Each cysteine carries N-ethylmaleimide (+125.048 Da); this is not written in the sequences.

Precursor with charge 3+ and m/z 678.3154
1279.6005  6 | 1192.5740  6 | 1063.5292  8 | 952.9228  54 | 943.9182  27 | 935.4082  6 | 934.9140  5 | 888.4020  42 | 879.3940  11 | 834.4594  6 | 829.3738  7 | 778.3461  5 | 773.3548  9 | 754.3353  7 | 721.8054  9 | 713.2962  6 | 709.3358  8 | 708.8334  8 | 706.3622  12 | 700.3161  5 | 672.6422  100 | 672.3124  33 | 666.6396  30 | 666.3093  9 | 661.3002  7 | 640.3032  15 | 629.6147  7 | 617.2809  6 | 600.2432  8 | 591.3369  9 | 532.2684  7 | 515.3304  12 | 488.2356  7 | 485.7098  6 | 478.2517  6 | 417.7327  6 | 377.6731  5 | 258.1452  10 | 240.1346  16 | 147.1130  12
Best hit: KETEEHSENDKDLTTEK (very strong)
PTMs: none
Molecular formula: C82H133N23O37
Error: +0.5 ppm
Order taken from the database: T3-E4, N9-D10
Peak identities:
672.6422	p-NH3 3+
952.9228	y16 2+
888.4020	y15 2+
672.3124	p-H2O 3+
943.9182	b16 2+
240.1346	b2-H2O
640.3032	y11 2+
147.1130	y1
706.3622	y6
879.3940	b15 2+
258.1452	b2
591.3369	y5
773.3548	y13 2+
721.8054	b12 2+
600.2432	b10 2+
709.3358	y12 2+ isotope
708.8334	y12 2+
1063.5292	y9
754.3353	b6
532.2684	y9 2+
488.2356	b4
485.7098	b8 2+
935.4082	b16-NH3 2+
617.2809	b5
1192.5740	y10
834.4594	y7
478.2517	y4
417.7327	y7 2+
1279.6005	y11
713.2962	b12-NH3 2+
700.3161	y12-NH3 2+
778.3461	b13 2+
377.6731	b6 2+
934.9140	b16-H2O 2+

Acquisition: Organism: Drosophila melanogaster. Experimental condition: strain: S2R+; material: cells; silac mix: Hakai knockdown (heavy) vs lacZ control knockdown (light), forward. Cleaved with trypsin. Fragment spectra were generated by HCD and measured on Q Exactive Plus.